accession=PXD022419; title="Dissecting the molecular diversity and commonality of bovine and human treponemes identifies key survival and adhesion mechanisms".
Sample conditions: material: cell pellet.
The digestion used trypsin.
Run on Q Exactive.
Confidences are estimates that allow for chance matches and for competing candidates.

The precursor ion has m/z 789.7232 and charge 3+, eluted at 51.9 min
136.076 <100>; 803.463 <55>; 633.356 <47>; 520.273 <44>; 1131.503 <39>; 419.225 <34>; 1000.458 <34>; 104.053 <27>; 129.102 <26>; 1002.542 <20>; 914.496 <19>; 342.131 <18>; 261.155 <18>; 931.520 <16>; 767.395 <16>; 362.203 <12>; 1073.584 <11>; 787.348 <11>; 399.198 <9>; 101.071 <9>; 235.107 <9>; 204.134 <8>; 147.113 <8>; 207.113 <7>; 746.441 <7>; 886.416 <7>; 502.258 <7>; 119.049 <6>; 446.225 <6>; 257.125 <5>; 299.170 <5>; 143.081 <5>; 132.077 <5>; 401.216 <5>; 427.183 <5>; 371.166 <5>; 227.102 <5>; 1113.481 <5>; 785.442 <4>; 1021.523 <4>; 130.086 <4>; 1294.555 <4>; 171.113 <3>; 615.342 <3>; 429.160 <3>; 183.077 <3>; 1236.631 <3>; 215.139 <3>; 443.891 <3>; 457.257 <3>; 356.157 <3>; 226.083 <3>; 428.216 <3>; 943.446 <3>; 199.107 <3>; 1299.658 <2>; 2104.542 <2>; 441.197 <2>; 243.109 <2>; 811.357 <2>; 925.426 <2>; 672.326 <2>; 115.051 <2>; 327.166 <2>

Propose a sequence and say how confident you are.
1. KETSPEDVGGMYAAQGILTGTGGK	very high, 99%

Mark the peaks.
{"101.071": "imm(Q)", "104.053": "imm(M)", "115.051": "int. GG", "129.102": "y1-H2O", "130.086": "y1-NH3", "136.076": "imm(Y)", "143.081": "int. AA", "147.113": "y1", "171.113": "int. GI", "199.107": "int. PE-CO", "204.134": "y2", "207.113": "int. YA-CO", "215.139": "int. LT", "227.102": "int. PE", "235.107": "int. YA", "257.125": "int. AQG", "261.155": "y3", "299.170": "int. QGI", "342.131": "int. PED", "362.203": "y4", "401.216": "y5-H2O", "419.225": "y5", "428.216": "b4-H2O", "429.160": "int. SPED", "441.197": "int. PEDV", "446.225": "b4", "457.257": "y10-H2O++", "502.258": "y6-H2O", "520.273": "y6", "615.342": "y7-H2O", "633.356": "y7", "672.326": "b6", "746.441": "y8", "787.348": "b7", "803.463": "y9", "811.357": "b16++", "886.416": "b8", "914.496": "y10-NH3", "925.426": "b9-H2O", "931.520": "y10", "943.446": "b9", "1000.458": "b10", "1113.481": "b11-H2O", "1131.503": "b11", "1294.555": "b12"}